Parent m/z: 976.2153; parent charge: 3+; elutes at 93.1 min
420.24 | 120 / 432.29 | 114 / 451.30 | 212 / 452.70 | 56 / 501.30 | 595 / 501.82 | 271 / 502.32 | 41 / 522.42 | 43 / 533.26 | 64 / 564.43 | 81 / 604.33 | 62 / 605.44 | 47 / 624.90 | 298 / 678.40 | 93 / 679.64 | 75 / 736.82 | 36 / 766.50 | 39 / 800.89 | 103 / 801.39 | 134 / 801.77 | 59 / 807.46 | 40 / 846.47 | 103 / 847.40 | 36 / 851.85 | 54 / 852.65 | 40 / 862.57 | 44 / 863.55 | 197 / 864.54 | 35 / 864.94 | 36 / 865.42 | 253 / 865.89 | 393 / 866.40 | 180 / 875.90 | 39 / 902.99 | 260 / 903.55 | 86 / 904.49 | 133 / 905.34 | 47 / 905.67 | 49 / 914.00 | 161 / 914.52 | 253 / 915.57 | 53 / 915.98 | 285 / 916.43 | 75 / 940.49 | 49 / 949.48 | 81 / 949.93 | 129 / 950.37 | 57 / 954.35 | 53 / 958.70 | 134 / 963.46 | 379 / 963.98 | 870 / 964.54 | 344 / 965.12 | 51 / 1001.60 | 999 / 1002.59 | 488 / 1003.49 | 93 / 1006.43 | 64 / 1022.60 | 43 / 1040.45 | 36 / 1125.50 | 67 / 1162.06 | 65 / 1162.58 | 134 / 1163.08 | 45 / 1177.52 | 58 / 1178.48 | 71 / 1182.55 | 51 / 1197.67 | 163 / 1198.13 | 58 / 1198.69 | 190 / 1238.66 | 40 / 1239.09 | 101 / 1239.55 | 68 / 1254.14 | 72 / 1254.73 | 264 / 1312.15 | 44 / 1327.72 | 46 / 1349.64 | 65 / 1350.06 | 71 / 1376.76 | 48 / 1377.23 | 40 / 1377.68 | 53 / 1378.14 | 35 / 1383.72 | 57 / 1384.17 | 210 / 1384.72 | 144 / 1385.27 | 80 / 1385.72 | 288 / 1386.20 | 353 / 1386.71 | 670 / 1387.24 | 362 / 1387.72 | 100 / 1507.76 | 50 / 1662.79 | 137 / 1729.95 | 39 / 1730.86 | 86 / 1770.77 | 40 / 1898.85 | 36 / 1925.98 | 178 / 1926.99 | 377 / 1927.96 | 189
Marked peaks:
ion	m/z
y1	451.30
y2	564.43
y3	678.40
y4	807.46
y5	904.49
y6	1001.60
y6++	501.30
y17++	1162.58
y19++	1254.14
b1	420.24
b2	533.26
b3	604.33
b11++	801.39
b12	1729.95
b12++	865.89
b14	1925.98
b14++	963.98
b19++	1239.09
b13++ or y13++	914.00
y8 or y18++	1197.67
y5 13C	905.34
y6 13C	1002.59
Peptide: [TMTpro]-DLAPFRPAWLEEPVPPENLK[TMTpro] (very high, 99%)
Modified residues: a TMTpro tag on the N-terminus and a TMTpro tag on K20
Theoretical neutral mass: 2925.6250 Da
Intensity explained: 36%
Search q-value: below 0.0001
Protein match: Gluconate dehydratase (KY5_6807c, A0A291QK64)
Taxon: Streptomyces formicae
Observed mass: 2925.624 Da
Residues the ladder does not order: P4-E11, P13-V14

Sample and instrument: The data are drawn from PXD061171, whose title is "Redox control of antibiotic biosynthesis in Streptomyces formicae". Derived from Streptomyces formicae. Experimental condition: material: whole-cell biomass; medium: SFM agar; time: 5 days growth. The digest was prepared with trypsin. Note that the data were acquired on Orbitrap Eclipse with CID fragmentation. Expect fragment mass errors of up to 0.5 m/z.